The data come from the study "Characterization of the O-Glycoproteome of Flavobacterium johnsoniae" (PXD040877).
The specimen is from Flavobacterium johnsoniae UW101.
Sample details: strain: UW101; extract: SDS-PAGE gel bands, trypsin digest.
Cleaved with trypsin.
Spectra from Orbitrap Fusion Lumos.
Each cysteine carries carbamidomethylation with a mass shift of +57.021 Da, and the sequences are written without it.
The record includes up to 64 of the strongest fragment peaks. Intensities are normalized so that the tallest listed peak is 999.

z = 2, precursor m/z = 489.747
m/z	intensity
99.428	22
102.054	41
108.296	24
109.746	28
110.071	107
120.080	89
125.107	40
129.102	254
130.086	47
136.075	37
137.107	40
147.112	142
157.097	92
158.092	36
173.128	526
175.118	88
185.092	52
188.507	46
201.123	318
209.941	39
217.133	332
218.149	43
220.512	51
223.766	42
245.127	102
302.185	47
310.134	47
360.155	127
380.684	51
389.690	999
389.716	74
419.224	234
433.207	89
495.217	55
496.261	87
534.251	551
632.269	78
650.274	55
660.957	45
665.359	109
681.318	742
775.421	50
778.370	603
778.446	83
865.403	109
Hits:
1. ISPFDSNAK 99%
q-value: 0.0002
Organism: Flavobacterium johnsoniae
Residues the ladder does not order: S6-N7
Fragment annotation:
* 389.690 = y7^2
* 681.318 = y6
* 778.370 = y7
* 534.251 = y5
* 173.128 = a2
* 217.133 = internal PF-CO
* 201.123 = b2
* 129.102 = y1-H2O
* 419.224 = y4
* 147.112 = y1
* 360.155 = internal PFD
* 865.403 = y8
* 245.127 = internal PF
* 157.097 = internal SP-CO
* 433.207 = y8^2
* 120.080 = F immonium
* 632.269 = internal PFDSNA
* 185.092 = internal SP
* 380.684 = y7-H2O^2
* 130.086 = y1-NH3
* 218.149 = y2